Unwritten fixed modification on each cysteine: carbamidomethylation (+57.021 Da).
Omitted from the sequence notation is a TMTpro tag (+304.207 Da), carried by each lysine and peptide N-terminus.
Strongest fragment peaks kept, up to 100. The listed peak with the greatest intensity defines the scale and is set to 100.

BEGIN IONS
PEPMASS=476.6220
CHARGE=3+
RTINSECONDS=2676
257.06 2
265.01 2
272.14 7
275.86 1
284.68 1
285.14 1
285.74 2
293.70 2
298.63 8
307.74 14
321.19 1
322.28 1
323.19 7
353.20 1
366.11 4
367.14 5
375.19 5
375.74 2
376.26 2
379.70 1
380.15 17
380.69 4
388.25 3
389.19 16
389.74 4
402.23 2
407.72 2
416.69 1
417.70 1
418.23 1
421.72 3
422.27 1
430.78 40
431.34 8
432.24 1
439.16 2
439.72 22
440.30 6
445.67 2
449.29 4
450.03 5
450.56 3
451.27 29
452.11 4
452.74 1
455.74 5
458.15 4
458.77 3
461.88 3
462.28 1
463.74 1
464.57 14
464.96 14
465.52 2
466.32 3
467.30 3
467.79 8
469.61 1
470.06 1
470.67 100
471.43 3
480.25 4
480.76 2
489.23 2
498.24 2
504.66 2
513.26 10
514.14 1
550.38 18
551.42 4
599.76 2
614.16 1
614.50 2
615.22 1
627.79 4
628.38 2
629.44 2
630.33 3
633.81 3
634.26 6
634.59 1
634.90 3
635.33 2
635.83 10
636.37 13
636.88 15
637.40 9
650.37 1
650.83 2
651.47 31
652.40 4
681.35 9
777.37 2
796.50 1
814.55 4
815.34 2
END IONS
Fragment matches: [(451.27, "y1"), (550.38, "y2"), (651.47, "y3"), (814.55, "y4"), (513.26, "b2"), (307.74, "b3^2+"), (389.19, "b4^2+"), (439.72, "b5^2+"), (380.15, "b4-18^2+"), (430.78, "b5-18^2+"), (470.67, "precursor-18^3+"), (452.11, "y1 isotope"), (514.14, "b2 isotope"), (551.42, "y2 isotope"), (652.40, "y3 isotope")]
Putative peptide: AHTYTVK (prob. 0.95)
Modifications: only the fixed ones
Calculated mass: 1426.8429 Da
Error: +0.9 ppm
Matched intensity: 52%
Bond coverage: 5 of 6
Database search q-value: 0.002
Source protein: Outer membrane stress sensor protease DegS (KY5_2774, A0A291Q840)
Residues: 646-652
Neutral mass: 1426.844 Da

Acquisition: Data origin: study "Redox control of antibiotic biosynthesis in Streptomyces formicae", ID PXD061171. The sample was obtained from Streptomyces formicae. Digestion was done with trypsin. Acquisition: CID on Orbitrap Eclipse. The fragment scans are low resolution (about ±0.5 m/z).